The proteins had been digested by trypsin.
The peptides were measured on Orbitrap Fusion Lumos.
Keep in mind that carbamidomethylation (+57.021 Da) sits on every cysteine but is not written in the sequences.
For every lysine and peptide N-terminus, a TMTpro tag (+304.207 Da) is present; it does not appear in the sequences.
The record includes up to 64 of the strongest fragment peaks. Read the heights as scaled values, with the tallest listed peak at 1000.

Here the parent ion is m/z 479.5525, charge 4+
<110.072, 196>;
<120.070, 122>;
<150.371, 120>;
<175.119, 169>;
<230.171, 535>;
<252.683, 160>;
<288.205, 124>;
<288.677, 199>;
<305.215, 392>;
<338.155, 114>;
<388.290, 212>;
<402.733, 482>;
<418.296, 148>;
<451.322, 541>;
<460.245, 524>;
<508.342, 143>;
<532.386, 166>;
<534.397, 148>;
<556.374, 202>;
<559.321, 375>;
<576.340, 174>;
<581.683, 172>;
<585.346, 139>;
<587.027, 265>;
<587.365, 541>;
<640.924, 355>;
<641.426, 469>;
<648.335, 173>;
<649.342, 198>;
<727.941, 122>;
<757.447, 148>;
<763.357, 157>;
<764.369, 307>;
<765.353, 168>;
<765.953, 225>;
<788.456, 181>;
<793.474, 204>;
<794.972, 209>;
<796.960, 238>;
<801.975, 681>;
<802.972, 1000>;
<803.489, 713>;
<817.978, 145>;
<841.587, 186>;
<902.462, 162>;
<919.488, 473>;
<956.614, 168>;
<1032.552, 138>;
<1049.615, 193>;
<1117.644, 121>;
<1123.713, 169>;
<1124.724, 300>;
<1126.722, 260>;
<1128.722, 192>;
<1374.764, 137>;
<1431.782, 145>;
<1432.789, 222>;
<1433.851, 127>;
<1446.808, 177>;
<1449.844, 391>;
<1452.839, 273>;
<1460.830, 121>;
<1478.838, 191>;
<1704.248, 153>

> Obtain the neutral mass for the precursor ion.
In daltons, 1914.181, from (m/z − 1.00728) × 4.

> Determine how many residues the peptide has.
Residue count: 8.

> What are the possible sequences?
RDLDDLKK (firm)

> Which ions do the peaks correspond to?
451.322 is y1, 460.245 is b5 2+, 402.733 is b4 2+, 919.488 is b5, 305.215 is tag ion, 559.321 is b2-NH3, 556.374 is y4 2+, 288.677 is b2 2+, 576.340 is b2, 902.462 is b5-NH3, 727.941 is y7 2+

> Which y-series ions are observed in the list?
y1, y4 and y7.

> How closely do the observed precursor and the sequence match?
The calculated m/z equals 479.5503; accordingly, the error equals +4.6 ppm.